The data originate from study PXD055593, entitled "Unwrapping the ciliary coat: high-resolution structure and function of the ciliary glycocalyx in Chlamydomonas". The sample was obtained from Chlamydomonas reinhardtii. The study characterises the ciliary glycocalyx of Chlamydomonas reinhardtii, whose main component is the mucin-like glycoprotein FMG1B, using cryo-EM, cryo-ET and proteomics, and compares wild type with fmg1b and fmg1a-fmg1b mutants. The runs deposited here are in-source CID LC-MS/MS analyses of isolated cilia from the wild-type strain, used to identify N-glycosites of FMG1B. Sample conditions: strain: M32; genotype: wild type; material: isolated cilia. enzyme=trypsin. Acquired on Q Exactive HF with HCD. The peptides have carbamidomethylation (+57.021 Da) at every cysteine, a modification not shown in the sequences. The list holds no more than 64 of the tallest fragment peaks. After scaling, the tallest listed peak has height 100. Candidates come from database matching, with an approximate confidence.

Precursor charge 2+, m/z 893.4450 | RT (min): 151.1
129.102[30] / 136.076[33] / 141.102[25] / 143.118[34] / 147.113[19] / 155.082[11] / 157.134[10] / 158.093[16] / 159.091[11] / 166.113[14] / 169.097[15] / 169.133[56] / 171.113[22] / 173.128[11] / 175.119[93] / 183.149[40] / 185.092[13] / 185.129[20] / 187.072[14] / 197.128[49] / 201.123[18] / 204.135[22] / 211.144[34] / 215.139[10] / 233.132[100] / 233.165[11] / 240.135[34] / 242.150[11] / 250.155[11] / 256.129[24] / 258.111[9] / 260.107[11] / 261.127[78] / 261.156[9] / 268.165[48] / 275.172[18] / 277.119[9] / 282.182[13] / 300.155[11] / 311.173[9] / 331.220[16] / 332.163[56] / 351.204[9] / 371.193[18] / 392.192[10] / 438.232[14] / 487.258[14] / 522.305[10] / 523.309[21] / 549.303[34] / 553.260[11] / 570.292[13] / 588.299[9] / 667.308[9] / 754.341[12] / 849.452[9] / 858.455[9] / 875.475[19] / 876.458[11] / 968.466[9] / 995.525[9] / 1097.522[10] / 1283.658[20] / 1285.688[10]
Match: M(+15.99)IAPLFETLSNDYAGK
Confidence: confident
Modified residues: oxidation on M1
Elemental formula: C80H124N18O26S
Precursor mass error: +5.6 ppm
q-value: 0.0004
Protein match: Thioredoxin H-type (TRXH, P80028)
Position in protein: 42-57
Protein's organism: Chlamydomonas reinhardtii
Observed mass: 1784.875 Da
Order not shown by the fragments: M1-I2, P4-F6, T8-L9
Assigned peaks: 233.132 a2, 261.127 b2, 332.163 b3, 197.128 b2-CH4SO, 268.165 b3-CH4SO, 136.076 imm(Y), 129.102 y1-H2O, 204.135 y2, 147.113 y1, 275.172 y3, 487.258 internal PLFE, 438.232 y4, 282.182 internal IAP, 754.341 y7, 553.260 y5, 1097.522 y10, 667.308 y6, 968.466 y9, 588.299 internal PLFET